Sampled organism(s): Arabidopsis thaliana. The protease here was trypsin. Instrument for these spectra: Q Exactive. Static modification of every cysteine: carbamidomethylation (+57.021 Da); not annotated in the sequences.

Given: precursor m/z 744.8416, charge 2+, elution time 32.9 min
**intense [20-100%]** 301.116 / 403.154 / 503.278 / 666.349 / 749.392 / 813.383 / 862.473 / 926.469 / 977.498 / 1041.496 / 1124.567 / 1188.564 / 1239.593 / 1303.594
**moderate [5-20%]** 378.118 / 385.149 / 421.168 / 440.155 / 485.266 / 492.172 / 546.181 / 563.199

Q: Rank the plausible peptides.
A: ANDFDLM[+15.9949]YEQVK, probability 99%

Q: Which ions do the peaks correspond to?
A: 301.116 [b3], 492.172 [int. NDFD], 546.181 [b5-NH3], 666.349 [y5], 813.383 [y6], 862.473 [y7-CH4SO], 926.469 [y7], 977.498 [y8-CH4SO], 1041.496 [y8], 1124.567 [y9-CH4SO], 1188.564 [y9], 1239.593 [y10-CH4SO], 1303.594 [y10]

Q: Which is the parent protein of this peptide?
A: Phosphoribulokinase, chloroplastic (At1g32060, P25697), residues 124 to 135.

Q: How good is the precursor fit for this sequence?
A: Expected m/z 744.8374; deviation +5.6 ppm.